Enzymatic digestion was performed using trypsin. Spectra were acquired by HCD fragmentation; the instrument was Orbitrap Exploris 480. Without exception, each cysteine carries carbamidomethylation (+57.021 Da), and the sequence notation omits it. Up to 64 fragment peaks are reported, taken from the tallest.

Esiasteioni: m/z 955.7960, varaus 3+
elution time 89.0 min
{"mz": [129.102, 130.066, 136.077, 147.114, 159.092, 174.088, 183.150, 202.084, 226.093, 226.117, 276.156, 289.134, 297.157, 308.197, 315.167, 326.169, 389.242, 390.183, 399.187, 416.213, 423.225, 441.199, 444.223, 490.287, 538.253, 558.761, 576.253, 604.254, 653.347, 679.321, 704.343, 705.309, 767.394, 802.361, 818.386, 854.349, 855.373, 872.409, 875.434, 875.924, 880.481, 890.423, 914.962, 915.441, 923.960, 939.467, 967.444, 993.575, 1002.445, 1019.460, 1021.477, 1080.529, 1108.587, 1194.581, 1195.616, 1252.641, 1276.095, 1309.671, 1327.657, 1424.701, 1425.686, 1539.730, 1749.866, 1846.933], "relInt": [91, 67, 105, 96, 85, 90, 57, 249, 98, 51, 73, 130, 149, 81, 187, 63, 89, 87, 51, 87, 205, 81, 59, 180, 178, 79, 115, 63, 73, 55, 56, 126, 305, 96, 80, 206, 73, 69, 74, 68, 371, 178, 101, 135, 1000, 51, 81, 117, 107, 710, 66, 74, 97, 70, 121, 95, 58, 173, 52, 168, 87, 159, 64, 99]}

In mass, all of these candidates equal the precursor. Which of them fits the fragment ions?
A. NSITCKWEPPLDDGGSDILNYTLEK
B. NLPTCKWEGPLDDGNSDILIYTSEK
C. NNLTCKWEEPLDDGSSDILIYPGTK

It's A: NSITCKWEPPLDDGGSDILNYTLEK. Matched ions (b and y): 27 for A, 3 for B and 1 for C.

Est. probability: 99%
Matched peaks:
- y1 +K, 147.114
- y2 +E, 276.156
- y3 +L, 389.242
- y4 +T, 490.287
- y5 +Y, 653.347
- y6 +N, 767.394
- y7 +L, 880.481
- y8 +I, 993.575
- y9 +D, 1108.587
- y10 +S, 1195.616
- y11 +G, 1252.641
- y12 +G, 1309.671
- y13 +D, 1424.701
- y14 +D, 1539.730
- y16 +PL, 1749.866
- y16(2+), 875.434
- y17 +P, 1846.933
- y17(2+), 923.960
- y22(2+), 1276.095
- b2 +NS, 202.084
- b3 +I, 315.167
- b4 +T, 416.213
- b5 +C, 576.253
- b6 +K, 704.343
- b7 +W, 890.423
- b8 +E, 1019.460
- b9(2+) +P, 558.761
- y1-H2O, 129.102
- y2-NH3(2+), 130.066
- y15-NH3(2+), 818.386
- y17-H2O(2+), 914.962
- y17-NH3(2+), 915.441
- b3-H2O, 297.157
- b4-NH3, 399.187
- b7-H2O, 872.409
- b8-NH3, 1002.445
- a2, 174.088
- internal CK, 289.134
- internal PPL, 308.197
- internal TCK, 390.183
- internal PPLD, 423.225
- internal PLDD, 441.199
- internal KWE, 444.223
- internal PPLDD, 538.253
- internal CKWE, 604.254
- Y immonium, 136.077
- W immonium, 159.092